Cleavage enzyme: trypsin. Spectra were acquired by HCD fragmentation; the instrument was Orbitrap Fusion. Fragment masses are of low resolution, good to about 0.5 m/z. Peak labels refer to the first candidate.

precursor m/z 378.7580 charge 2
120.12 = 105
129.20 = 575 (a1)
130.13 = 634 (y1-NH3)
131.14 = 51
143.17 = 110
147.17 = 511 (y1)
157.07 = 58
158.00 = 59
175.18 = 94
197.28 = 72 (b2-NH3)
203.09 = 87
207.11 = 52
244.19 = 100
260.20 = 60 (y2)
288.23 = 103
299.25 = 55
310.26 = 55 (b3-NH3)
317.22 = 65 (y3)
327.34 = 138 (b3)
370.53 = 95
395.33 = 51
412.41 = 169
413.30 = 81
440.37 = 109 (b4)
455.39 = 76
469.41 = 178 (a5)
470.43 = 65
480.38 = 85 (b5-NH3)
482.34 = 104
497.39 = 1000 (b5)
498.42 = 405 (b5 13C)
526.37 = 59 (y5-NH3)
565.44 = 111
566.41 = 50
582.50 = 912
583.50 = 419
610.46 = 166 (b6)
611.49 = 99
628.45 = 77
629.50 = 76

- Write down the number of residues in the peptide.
  Residues: 7.

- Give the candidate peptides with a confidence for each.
  RGLLGIK (confidence 0.95)

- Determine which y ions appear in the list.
  y1, y2 and y3.

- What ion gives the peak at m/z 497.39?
  The identity of the m/z 497.39 peak is b5: the first 5 residues (RGLLG), charge 1+.

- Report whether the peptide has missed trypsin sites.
  The enzyme failed to cut after R1, giving a count of 1.

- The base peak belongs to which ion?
  m/z 497.39, ion b5, the first 5 residues (RGLLG), charge 1+.